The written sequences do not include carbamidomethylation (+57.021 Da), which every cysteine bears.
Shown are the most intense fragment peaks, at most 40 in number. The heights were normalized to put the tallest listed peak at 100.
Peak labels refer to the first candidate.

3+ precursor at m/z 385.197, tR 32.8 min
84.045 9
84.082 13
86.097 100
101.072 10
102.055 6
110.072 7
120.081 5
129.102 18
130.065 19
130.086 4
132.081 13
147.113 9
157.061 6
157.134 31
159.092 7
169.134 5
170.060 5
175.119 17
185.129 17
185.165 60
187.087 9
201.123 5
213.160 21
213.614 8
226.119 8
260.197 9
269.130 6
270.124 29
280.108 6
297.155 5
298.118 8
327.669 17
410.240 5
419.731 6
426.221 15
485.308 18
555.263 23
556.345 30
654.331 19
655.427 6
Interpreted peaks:
86.097 → imm(L/I)
555.263 → y4
654.331 → y5
327.669 → y5²⁺
175.119 → y1
426.221 → y3
84.045 → imm(E-H2O)
213.614 → y3²⁺
298.118 → b2-H2O
110.072 → imm(H)
159.092 → imm(W)
419.731 → y7²⁺
102.055 → a1
269.130 → y4-H2O²⁺
Leading candidate: EWALVEHNR
Confidence: 99%
Elemental formula: C51H76N16O15 | Intensity explained: 40% | Cleavages seen: 5 of 8 | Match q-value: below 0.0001 | Source protein: Dolichyl-phosphate-mannose-protein mannosyltransferase family protein (MXAN_5585, Q1D0U9) | Protein positions: 688-696 | Neutral mass: 1152.569 Da | Order not fixed by the main ion series: E1-W2, A3-L4, H7-N8

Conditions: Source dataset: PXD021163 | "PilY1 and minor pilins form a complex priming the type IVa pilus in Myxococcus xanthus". Sample organism: Myxococcus xanthus DK 1622. The sample: strain: DK1622 derivative. Protease for the digest: trypsin. Data acquired on Q Exactive.